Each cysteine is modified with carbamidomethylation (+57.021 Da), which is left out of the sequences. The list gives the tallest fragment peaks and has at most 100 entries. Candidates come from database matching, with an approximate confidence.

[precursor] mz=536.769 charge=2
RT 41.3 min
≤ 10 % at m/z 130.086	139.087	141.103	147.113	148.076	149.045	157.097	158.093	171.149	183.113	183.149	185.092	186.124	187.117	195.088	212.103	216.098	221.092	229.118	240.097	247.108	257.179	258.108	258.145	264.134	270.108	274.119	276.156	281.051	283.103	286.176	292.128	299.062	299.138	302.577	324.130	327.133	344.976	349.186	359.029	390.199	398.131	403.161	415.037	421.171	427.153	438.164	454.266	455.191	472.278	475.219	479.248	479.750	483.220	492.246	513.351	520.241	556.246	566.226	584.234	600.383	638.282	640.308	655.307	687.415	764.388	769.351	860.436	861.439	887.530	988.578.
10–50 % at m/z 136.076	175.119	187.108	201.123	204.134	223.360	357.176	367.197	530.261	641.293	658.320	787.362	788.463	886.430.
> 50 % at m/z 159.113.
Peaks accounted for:
ion	m/z
y1 +K	147.113
y2 +G	204.134
y3 +Y	367.197
y4 +Y	530.261
y5 +Q	658.320
y6 +E	787.362
y7 +V	886.430
b2 +SV	187.108
b3 +V	286.176
y1-NH3	130.086
y2-H2O	186.124
y3-H2O	349.186
y5-NH3	641.293
y6-H2O	769.351
a2	159.113
internal VE-CO	201.123
internal YG	221.092
internal VE	229.118
internal EQ-H2O	240.097
internal EQ	258.108
internal QY-CO	264.134
internal QY	292.128
internal YY-CO	299.138
internal YY	327.133
internal VEQ	357.176
internal EQY-H2O	403.161
internal EQY	421.171
internal QYY	455.191
internal VEQY	520.241
internal EQYY	584.234
Imm-Y	136.076
Possible peptides:
1. SVVEQYYGK	99%
PTMs: none; Molecular formula: C49H73N11O16; Calculated monoisotopic mass: 1071.5237 Da; Bonds covered: 7 of 8; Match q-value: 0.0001; Source protein: Sulfite reductase [ferredoxin], chloroplastic (KK1_021645, A0A151TLW0); Protein positions: 387-395; Stretches of unproven order: S1-V2

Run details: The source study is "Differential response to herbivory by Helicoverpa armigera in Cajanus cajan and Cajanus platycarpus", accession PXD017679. Sample species: Cajanus cajan. The sample: material: leaf. The digest was prepared with trypsin. Acquisition was done on Q Exactive HF.